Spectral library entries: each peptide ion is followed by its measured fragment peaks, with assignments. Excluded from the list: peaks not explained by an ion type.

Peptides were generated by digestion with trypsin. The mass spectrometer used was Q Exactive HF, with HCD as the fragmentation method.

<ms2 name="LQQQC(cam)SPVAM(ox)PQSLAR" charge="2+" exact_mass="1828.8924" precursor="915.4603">
<mz>101.07 112.09 133.04 175.12 225.12 242.15 246.16 353.18 359.24 370.21 385.18 415.20 417.16 446.27 498.27 504.19 543.29 658.30 671.38 754.42 785.88 818.42 825.46 889.46 1021.58 1085.58 1108.61 1172.61 1268.64 1332.64 1396.70 1460.70</mz>
<h>0.234 0.052 0.067 0.402 0.112 0.467 0.166 0.057 0.043 0.207 0.057 0.041 0.081 0.120 0.112 0.038 0.126 0.041 1.000 0.076 0.182 0.180 0.167 0.294 0.481 0.613 0.220 0.323 0.212 0.242 0.110 0.075</h>
<label>"Q immonium" "R-NH3 immonium" "C(cam) immonium" "y1" "b2-NH3" "b2" "y2" "b3-NH3" "y3" "b3" "QQQ internal" "PVAM(ox) internal" "QQC(cam) internal" "y4" "b4" "QQC(cam)S internal" "y10++" "b5" "y6" "y7-CH4SO" "y14-H2O++" "y7" "y8-CH4SO" "y8" "y10-CH4SO" "y10" "y11-CH4SO" "y11" "y12-CH4SO" "y12" "y13-CH4SO" "y13"</label>
</ms2>
Confidence: secure, 99%

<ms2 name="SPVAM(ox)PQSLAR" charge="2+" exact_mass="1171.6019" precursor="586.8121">
<mz>101.07 112.09 143.12 157.10 158.09 169.13 171.11 173.13 175.12 183.11 185.09 197.13 201.12 219.08 226.12 229.13 246.16 256.17 266.15 268.17 284.16 318.15 327.20 336.20 337.19 355.20 359.24 377.71 409.71 415.20 438.23 446.27 474.24 484.22 502.23 511.29 543.29 554.81 574.33 654.36 671.38 754.42 818.42 825.46 889.46 924.53 988.52</mz>
<h>0.030 0.027 0.047 0.343 0.029 0.160 0.035 0.051 0.193 0.015 0.424 0.085 0.019 0.060 0.030 0.016 0.034 0.022 0.154 0.075 0.267 0.017 0.039 0.042 0.027 0.221 0.017 0.015 0.029 0.040 0.053 0.053 0.017 0.042 0.083 0.049 0.121 0.164 0.031 0.028 1.000 0.173 0.166 0.453 0.362 0.149 0.106</h>
<label>"Q immonium" "R-NH3 immonium" "VA-CO internal" "a2" "y1-NH3" "PV-CO internal" "VA internal" "SL-CO internal" "y1" "SL-H2O internal" "b2" "PV internal" "SL internal" "AM(ox) internal" "PQ internal" "y2-NH3" "y2" "a3" "b3-H2O" "PVA internal" "b3" "VAM(ox) internal" "a4" "y6++" "b4-H2O" "b4" "y3" "y7-CH4SO++" "y7++" "PVAM(ox) internal" "b5-CH4SO" "y4" "a5" "b5-H2O" "b5" "y10-CH4SO++" "y10++" "parent-CH4SO++" "y5" "y6-NH3" "y6" "y7-CH4SO" "y7" "y8-CH4SO" "y8" "y9-CH4SO" "y9"</label>
</ms2>
Confidence: secure, 99%

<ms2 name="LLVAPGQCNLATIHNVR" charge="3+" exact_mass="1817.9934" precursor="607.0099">
<mz>101.07 110.07 127.09 141.10 143.12 155.08 157.13 158.09 169.10 171.11 175.12 185.13 185.17 186.09 187.14 197.13 199.18 213.16 215.14 226.12 227.18 228.13 263.15 274.19 283.14 284.20 289.10 326.24 354.18 369.29 386.15 388.23 397.28 405.73 500.19 508.26 525.29 570.80 613.28 625.82 626.32 634.83 638.37 654.83 663.34 702.86 703.35 711.87 738.88 739.42 747.39 810.46 923.54 1037.58 1140.59 1325.67</mz>
<h>0.086 0.097 0.034 0.077 0.107 0.073 0.038 0.023 0.052 0.087 0.227 0.040 0.065 0.057 0.045 0.029 0.818 0.075 0.032 0.027 1.000 0.022 0.039 0.055 0.196 0.078 0.021 0.274 0.030 0.023 0.086 0.133 0.034 0.024 0.069 0.025 0.317 0.034 0.080 0.025 0.031 0.036 0.132 0.032 0.106 0.050 0.129 0.551 0.024 0.300 0.120 0.435 0.124 0.129 0.179 0.068</h>
<label>"Q immonium" "H immonium" "PG-CO internal" "AP-CO internal" "VA-CO internal" "PG internal" "LA-CO internal" "y1-NH3" "AP internal" "VA internal" "y1" "LA internal" "LV-CO internal" "GQ internal" "TI-CO internal" "TI-H2O internal" "a2" "LV internal" "TI internal" "APG internal" "b2" "NL internal" "y4++" "y2" "PGQ internal" "LVA internal" "GQC internal" "b3" "APGQ internal" "a4" "PGQC internal" "y3" "b4" "y7++" "PGQCN internal" "y4-NH3" "y4" "y10++" "PGQCNL internal" "y11-H2O++" "y11-NH3++" "y11++" "y5" "y12-NH3++" "y12++" "y13-H2O++" "y13-NH3++" "y13++" "y14-NH3++" "y6" "y14++" "y7" "y8" "y9" "y10" "y12"</label>
</ms2>
Confidence: secure, 99%